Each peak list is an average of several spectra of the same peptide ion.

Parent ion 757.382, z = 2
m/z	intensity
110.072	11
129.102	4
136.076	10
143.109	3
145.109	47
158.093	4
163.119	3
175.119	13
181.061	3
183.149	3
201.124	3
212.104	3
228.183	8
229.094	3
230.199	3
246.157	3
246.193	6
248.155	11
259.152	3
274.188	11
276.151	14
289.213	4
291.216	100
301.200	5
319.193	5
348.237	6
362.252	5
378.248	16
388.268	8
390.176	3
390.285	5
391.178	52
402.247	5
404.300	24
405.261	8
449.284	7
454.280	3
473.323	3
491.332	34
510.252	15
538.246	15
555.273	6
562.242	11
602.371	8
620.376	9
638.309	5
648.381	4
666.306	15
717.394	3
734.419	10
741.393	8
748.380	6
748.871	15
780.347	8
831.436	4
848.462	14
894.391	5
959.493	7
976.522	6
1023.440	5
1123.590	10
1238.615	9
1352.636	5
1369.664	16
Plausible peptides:
#1 (+144.10)-MDFQNNESLK(+144.10) (99%)
PTMs: an iTRAQ 4-plex tag on the N-terminus and an iTRAQ 4-plex tag on K10 | Monoisotopic mass: 1512.7486 Da | Matched intensity: 70%
Peaks accounted for: y1 = 291.22; b2 = 391.18; intact tag = 145.11; y3 = 491.33; y2 = 404.30; a3 = 510.25; prec-NH3^2+ = 748.87; b4 = 666.31; b3 = 538.25; y6 = 848.46; b1 = 276.15; y1-NH3 = 274.19; a1 = 248.16; y5 = 734.42; y8 = 1123.59; y9 = 1238.62; y4 = 620.38; b5 = 780.35; y4-H2O = 602.37; y7-NH3 = 959.49; prec-H2O^2+ = 748.38; y7 = 976.52; b6 = 894.39; b7 = 1023.44; a4 = 638.31; y6-NH3 = 831.44; int. NN = 229.09; y3-H2O = 473.32; y5-NH3 = 717.39; int. SL = 201.12; int. FQN = 390.18

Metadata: Species of origin: Plasmodium falciparum. Fragment ions were generated by HCD.